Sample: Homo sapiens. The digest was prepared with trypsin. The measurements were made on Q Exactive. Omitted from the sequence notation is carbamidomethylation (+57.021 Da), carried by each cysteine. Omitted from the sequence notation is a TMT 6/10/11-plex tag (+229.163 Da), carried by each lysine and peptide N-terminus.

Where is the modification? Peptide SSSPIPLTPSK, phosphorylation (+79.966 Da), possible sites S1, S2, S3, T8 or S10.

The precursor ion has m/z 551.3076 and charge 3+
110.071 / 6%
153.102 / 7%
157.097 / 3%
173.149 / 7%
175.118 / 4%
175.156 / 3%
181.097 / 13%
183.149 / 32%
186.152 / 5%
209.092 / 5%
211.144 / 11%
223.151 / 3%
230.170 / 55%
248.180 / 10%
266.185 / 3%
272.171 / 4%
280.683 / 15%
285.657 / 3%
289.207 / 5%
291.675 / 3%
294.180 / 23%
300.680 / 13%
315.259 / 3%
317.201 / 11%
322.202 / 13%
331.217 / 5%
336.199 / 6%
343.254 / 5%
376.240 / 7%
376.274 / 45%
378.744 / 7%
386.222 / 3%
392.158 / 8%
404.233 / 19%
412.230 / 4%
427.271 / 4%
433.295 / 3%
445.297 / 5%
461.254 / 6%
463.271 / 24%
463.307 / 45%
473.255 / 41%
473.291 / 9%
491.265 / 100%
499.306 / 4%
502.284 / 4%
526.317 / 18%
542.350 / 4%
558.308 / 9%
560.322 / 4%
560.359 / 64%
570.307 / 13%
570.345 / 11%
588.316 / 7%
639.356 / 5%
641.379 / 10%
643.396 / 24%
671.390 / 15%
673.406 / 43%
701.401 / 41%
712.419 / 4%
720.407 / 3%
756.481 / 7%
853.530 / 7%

Site assignment: T8 (SSSPIPLT[+79.9663]PSK). T8 accounts for y3 2+ at 280.683, y2 at 463.307 and y3 at 560.359, which S10 cannot do. Ion evidence (b3 at 491.265, b4 at 588.316 and b5 at 701.401) fits T8, not S3. b2 at 404.233, b3 at 491.265 and b5 at 701.401 can be matched with the modification on T8, but not with it on S2.

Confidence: confident
Explained peaks: y1 (376.274); y2 (463.307); y3 (560.359); y3 2+ (280.683); b1 (317.201); b2 (404.233); b3 (491.265); b4 (588.316); b5 (701.401); y2-H2O (445.297); y2-H2O 2+ (223.151); y3-H2O (542.350); y3-NH3 2+ (272.171); y4-H3PO4 (643.396); y4-H3PO4 2+ (322.202); y5-H3PO4 (756.481); y5-H3PO4 2+ (378.744); y6-H3PO4 (853.530); y6-H3PO4 2+ (427.271); b2-H2O (386.222); b3-H2O (473.255); b4-H2O (570.307); a1 (289.207); a2 (376.240); a3 (463.271); a4 (560.322); a5 (673.406); int(PI-CO) (183.149); int(PI) (211.144); int(PLT[+79.9663]) (392.158); tag ion (230.170)